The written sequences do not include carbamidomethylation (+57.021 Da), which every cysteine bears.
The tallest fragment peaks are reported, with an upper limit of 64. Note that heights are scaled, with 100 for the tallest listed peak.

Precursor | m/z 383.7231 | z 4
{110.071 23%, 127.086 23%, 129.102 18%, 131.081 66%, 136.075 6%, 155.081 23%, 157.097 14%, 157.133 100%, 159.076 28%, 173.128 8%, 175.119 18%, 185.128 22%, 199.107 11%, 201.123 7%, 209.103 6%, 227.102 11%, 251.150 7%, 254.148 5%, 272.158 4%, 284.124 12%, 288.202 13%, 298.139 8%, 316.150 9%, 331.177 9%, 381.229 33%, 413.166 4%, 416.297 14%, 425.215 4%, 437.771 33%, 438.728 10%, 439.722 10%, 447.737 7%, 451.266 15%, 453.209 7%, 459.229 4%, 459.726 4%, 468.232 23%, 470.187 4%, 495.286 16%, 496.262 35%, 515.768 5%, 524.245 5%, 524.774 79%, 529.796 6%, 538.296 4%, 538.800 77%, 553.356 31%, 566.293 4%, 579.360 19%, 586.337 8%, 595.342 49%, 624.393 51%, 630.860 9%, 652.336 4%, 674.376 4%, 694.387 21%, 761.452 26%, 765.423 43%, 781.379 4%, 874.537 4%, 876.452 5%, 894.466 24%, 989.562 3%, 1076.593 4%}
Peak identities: 175.119 [y1 +R] | 288.202 [y2 +L] | 416.297 [y3 +K] | 553.356 [y4 +H] | 624.393 [y5 +A] | 761.452 [y6 +H] | 381.229 [y6(2+)] | 874.537 [y7 +L] | 437.771 [y7(2+)] | 989.562 [y8 +D] | 495.286 [y8(2+)] | 1076.593 [y9 +S] | 538.800 [y9(2+)] | 595.342 [y10(2+) +L] | 630.860 [y11(2+) +A] | 674.376 [y12(2+) +S] | 185.128 [b2 +AL] | 272.158 [b3 +S] | 529.796 [y9-H2O(2+)] | 586.337 [y10-H2O(2+)] | 254.148 [b3-H2O] | 157.133 [a2] | 131.081 [int. SA-CO] | 159.076 [int. SA] | 173.128 [int. LS-CO] | 201.123 [int. LS] | 209.103 [int. HA] | 251.150 [int. LH] | 298.139 [int. LSD-H2O] | 316.150 [int. LSD] | 453.209 [int. SDLH] | 110.071 [imm H]
Best hit: ALSALSDLHAHKLR (prob. 99%)
Mods: none
Formula: C67H114N22O19
Mass error: +0.2 ppm
Share of listed intensity explained: 60%
Backbone bonds with an ion: 12 of 13
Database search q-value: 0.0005
From protein: Hemoglobin subunit alpha (HBA1, P69905)
Location: 80-93
Precursor neutral mass: 1530.863 Da
Peptide ends: one end was not made by the enzyme
Residues whose order the peaks leave open: A1-L2

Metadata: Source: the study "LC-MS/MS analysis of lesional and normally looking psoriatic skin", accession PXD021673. Sample species: Homo sapiens. Sample details: material: healthy skin; clinical group: healthy volunteer. Proteins were proteolysed with trypsin. MS instrument: Q Exactive | fragmentation: HCD.